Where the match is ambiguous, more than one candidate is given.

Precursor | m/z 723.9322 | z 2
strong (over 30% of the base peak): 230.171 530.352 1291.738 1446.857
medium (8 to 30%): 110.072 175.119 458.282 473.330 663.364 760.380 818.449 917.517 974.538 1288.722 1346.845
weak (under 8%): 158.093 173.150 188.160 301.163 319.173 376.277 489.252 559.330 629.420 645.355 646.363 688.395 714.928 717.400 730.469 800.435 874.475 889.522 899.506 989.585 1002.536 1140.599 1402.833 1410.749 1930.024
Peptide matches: {"[TMT6plex]-K[Succinyl]TSATVGPK[TMT6plex]": "strong"}
Modifications: a TMT 6/10/11-plex tag on the N-terminus, succinylation on K1 and a TMT 6/10/11-plex tag on K9 | Elemental formula: C58[13C]8H113N13[15N]2O20 | Mass error: +0.2 ppm | Intensity explained: 64% | Neutral mass: 1445.850 Da
Fragment ions: 376.277 y1 | 473.330 y2 | 530.352 y3 | 629.420 y4 | 730.469 y5 | 989.585 y8 | 458.282 b1 | 559.330 b2 | 646.363 b3 | 717.400 b4 | 818.449 b5 | 917.517 b6 | 974.538 b7 | 800.435 b5-H2O | 899.506 b6-H2O | 889.522 a6 | 714.928 p-H2O^2 | 1446.857 p | 230.171 cleaved tag

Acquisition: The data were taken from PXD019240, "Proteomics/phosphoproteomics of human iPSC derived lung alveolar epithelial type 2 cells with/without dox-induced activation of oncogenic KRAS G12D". Sample species: Homo sapiens. Experimental condition: strain: iPSC line with NKX2-1 GFP and SFTPC tdTomato reporters; material: iPSC-derived alveolar epithelial type 2 cells; genotype: doxycycline-inducible KRAS G12D in AAVS1; extract: whole proteome; tmt mix: doxycycline vs vehicle. The enzyme used for digestion was trypsin. MS used: Q Exactive HF-X. Multiply charged fragments may be listed at their singly charged m/z, since the data were charge-deconvoluted.